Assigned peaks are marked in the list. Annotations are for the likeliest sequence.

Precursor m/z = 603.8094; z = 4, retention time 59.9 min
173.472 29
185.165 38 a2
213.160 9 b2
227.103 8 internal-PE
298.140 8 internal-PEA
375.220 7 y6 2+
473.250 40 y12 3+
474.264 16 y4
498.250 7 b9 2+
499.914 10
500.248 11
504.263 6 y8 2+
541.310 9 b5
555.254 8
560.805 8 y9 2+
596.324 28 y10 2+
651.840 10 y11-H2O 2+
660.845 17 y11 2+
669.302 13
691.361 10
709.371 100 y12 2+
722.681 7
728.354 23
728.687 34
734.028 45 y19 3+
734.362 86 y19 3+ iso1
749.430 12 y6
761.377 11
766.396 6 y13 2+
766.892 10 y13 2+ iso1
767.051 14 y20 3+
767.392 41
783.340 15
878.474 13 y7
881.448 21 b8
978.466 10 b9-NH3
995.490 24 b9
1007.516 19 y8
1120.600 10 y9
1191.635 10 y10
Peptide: LVGRDPENNPEALEEFKEVAR, 0.99
Modifications: none | Matched intensity: 74% | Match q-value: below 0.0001 | Precursor neutral mass: 2411.208 Da

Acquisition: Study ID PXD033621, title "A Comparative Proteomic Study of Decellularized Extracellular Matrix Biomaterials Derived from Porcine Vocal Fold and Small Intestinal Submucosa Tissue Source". Sampled organism(s): Sus scrofa. Experimental condition: material: vocal fold; treatment: native (not decellularized). Protease: trypsin. Tandem mass spectra were obtained on Orbitrap Fusion.